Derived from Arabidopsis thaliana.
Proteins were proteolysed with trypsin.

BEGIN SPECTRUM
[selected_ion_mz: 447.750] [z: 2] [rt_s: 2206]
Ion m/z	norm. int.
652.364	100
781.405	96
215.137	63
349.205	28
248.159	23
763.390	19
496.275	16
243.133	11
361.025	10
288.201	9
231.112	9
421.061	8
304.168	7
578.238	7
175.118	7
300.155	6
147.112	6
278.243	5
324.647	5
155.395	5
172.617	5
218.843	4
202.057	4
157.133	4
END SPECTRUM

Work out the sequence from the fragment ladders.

With m/z 447.750 and charge 2+, the precursor has a neutral mass of 893.485 Da.

The y ladder begins at 19.018 (water plus a proton) and is read from the C-terminus:
y1 147.112: +128.094 = K
y2 248.159: +101.047 = T
y3 349.205: +101.046 = T
y4 496.275: +147.070 = F
y 652.364: +156.089 = a gap (could be R, or G + V, in either order)
y 781.405: +129.041 = E
From the end of the y ladder to the whole peptide (MH+): 113.09 = L/I

With a proton (1.007) as the starting point, the b ladder from the N-terminus reads:
b2 243.133: +242.126 = a gap (could be E + L/I, or K + N, in either order)
b3 300.155: +57.022 = G

From b 300.155, y 496.275 and the neutral mass: 99.07 = V

With a calculated mass of 893.486 Da, IEGVFTTK is the matched peptide. The ladders do not distinguish L from I.

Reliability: secure, 99%
Interpreted peaks:
147.112 y1
215.137 a2
243.133 b2
248.159 y2
300.155 b3
349.205 y3
496.275 y4
652.364 y6
763.390 y7-H2O
781.405 y7